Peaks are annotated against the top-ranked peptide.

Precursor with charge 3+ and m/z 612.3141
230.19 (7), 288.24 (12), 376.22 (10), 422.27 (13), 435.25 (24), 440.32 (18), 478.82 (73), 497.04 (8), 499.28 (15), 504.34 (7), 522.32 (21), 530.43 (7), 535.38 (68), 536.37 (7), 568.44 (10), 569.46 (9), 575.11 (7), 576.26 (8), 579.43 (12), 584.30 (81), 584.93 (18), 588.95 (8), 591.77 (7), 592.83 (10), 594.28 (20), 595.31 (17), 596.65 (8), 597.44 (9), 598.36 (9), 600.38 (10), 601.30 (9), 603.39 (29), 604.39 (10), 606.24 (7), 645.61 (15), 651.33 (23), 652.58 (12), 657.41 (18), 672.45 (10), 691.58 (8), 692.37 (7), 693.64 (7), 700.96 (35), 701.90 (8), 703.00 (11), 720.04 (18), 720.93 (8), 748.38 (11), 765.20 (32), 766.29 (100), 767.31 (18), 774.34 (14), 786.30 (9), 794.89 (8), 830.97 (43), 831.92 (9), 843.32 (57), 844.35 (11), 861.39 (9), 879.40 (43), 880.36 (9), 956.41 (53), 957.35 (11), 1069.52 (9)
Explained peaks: 288.24 is y2; 435.25 is y3; 440.32 is y7²⁺; 478.82 is b7²⁺; 497.04 is y8²⁺; 504.34 is y4-H2O; 522.32 is y4; 535.38 is b8²⁺; 592.83 is b9²⁺; 600.38 is b3; 606.24 is precursor-H2O³⁺; 651.33 is y5; 657.41 is b10²⁺; 700.96 is b11²⁺; 766.29 is y6; 767.31 is y6 isotope; 774.34 is b12²⁺; 786.30 is b5; 830.97 is b13²⁺; 843.32 is b6; 844.35 is b6 isotope; 861.39 is y7-H2O; 879.40 is y7; 880.36 is y7 isotope; 956.41 is b7; 957.35 is b7 isotope; 1069.52 is b8
Candidate sequences:
1) [TMT6plex]-AC[Nethylmaleimide]ADAGLLDESFLR, 0.99
Mods: a TMT 6/10/11-plex tag on the N-terminus and N-ethylmaleimide on C2 | Monoisotopic mass: 1833.9134 Da | Backbone bonds with an ion: 10 of 13 | Neutral mass: 1833.920 Da

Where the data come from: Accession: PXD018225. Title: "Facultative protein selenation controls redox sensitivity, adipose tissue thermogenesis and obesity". The material is from Mus musculus. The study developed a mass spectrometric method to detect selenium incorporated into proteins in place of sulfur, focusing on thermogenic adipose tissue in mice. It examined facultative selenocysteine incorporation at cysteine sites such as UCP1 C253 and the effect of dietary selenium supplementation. Peptides were generated by digestion with trypsin. Spectra from LTQ Orbitrap Velos, fragmentation method CID. Fragments were measured at unit resolution, so match them within 0.5 m/z.